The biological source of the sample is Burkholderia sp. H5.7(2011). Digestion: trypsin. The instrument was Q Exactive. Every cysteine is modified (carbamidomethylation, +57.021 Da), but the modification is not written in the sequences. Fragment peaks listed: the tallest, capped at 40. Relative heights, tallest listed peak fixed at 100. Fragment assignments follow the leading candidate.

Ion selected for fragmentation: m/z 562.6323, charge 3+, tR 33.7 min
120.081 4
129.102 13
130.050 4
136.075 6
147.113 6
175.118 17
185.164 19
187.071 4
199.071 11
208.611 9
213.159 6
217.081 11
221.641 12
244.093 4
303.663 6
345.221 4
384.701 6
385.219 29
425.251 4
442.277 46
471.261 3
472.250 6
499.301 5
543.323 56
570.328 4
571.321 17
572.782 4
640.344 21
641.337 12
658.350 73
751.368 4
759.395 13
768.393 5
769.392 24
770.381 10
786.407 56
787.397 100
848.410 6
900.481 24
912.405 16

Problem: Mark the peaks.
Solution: 175.118 is y1+ +R; 345.221 is y3+ +AV; 442.277 is y4+ +P; 221.641 is y4++; 543.323 is y5+ +T; 786.407 is y7+ +QD; 385.219 is b3+ +RLN[+0.9840]; 472.250 is b4+ +S; 571.321 is b5+ +V; 658.350 is b6+ +S; 787.397 is b7+ +E; 900.481 is b8+ +L; 425.251 is y4-NH3+; 768.393 is y7-H2O+; 384.701 is y7-H2O++; 640.344 is b6-H2O+; 759.395 is a7+; 199.071 is internal-SE-H2O; 217.081 is internal-SE; 244.093 is internal-QD

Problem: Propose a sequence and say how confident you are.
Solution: RLN[+0.9840]SVSELQDTPAVR
ID confidence: secure, 98%
Alternative assignments: none

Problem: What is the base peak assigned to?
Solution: Ion: b7+. m/z: 787.397. Corresponds to the first 7 residues (RLNSVSE), charge 1+.

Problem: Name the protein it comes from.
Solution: Large ribosomal subunit protein uL30 (rpmD, A0A081V0W8, Burkholderia cepacia), residues 32 to 46 (not unique: other genes encoding it, 1).

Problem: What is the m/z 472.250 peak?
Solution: You are looking at b4+ at m/z 472.250, which corresponds to the first 4 residues (RLNS), charge 1+.